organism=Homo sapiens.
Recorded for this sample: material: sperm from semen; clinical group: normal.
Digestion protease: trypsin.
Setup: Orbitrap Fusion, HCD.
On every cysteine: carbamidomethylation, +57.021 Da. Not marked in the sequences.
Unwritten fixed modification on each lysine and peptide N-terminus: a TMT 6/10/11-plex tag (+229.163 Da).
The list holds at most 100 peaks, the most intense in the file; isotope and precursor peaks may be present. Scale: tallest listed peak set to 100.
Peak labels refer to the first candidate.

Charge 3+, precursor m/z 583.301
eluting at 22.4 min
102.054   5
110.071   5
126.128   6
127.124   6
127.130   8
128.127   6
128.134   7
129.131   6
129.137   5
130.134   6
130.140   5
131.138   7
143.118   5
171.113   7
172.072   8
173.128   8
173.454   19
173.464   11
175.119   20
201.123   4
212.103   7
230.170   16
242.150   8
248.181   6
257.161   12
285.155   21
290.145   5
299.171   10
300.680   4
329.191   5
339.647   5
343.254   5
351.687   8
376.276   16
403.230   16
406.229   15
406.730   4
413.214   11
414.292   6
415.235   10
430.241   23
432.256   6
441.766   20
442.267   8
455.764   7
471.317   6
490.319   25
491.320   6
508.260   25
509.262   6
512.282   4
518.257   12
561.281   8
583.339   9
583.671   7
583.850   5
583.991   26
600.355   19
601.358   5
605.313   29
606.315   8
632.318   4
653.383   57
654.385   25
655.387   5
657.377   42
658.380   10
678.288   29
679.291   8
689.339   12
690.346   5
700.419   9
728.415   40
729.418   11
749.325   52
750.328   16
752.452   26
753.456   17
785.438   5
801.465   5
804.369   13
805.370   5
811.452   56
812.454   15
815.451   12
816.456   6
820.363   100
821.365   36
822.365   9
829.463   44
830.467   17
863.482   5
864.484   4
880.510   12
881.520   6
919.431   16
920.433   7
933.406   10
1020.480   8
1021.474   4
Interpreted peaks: 175.119 y1, 290.145 y2, 403.230 y3, 518.257 y4, 678.288 y5, 339.647 y5 2+, 749.325 y6, 820.363 y7, 919.431 y8, 1020.480 y9, 343.254 b1, 414.292 b2, 471.317 b3, 600.355 b4, 657.377 b5, 728.415 b6, 829.463 b7, 811.452 b7-H2O, 700.419 a6, 801.465 a7, 143.118 int VA-CO, 171.113 int VA, 173.128 int TV-CO, 201.123 int TV, 242.150 int VAA, 102.054 imm. E, 230.170 cleaved tag, 126.128 reporter, 127.124 reporter, 127.130 reporter, 128.127 reporter, 128.134 reporter, 129.131 reporter, 129.137 reporter, 130.134 reporter, 130.140 reporter, 131.138 reporter, 601.358 b4 iso1, 658.380 b5 iso1, 679.291 y5 iso1, 729.418 b6 iso1, 750.328 y6 iso1, 812.454 b7-H2O iso1, 821.365 y7 iso1, 822.365 y7 iso2, 830.467 b7 iso1, 920.433 y8 iso1, 1021.474 y9 iso1
Ranking: {"LAGEGATVAACDLDR": "99%"}
Mods: only the fixed ones
Intensity explained: 55%
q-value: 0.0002
Measured neutral mass: 1746.881 Da
Stretches of unproven order: none